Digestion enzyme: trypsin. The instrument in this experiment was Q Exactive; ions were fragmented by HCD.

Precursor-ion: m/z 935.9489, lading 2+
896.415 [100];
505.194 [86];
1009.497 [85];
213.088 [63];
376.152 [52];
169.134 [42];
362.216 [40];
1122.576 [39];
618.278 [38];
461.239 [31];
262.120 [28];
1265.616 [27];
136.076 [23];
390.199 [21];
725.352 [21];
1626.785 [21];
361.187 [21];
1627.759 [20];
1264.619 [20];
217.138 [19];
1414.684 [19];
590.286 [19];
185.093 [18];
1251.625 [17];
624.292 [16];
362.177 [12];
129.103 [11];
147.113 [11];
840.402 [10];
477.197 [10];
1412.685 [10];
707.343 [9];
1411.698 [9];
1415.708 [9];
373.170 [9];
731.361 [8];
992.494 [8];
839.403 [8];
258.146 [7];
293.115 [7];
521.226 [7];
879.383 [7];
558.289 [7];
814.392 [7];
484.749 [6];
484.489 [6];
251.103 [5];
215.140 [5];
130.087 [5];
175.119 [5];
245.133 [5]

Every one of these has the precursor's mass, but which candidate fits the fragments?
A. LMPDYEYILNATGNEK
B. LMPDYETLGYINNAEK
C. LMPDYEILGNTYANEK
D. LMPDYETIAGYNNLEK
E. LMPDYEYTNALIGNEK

Candidate C.

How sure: 0.90
Peak identities:
129.103  y1-H2O
130.087  y1-NH3
136.076  Imm-Y
147.113  y1
185.093  internal PD-CO
213.088  internal PD
217.138  a2
245.133  b2
258.146  y2-H2O
293.115  internal YE
373.170  y3-NH3
376.152  internal PDY
390.199  y3
461.239  y4
505.194  internal PDYE
521.226  internal DYEI
618.278  internal PDYEI
624.292  y5
707.343  y6-H2O
725.352  y6
731.361  internal PDYEIL
839.403  y7
879.383  y8-NH3
896.415  y8
1009.497  y9
1122.576  y10
1251.625  y11
1414.684  y12
1626.785  y14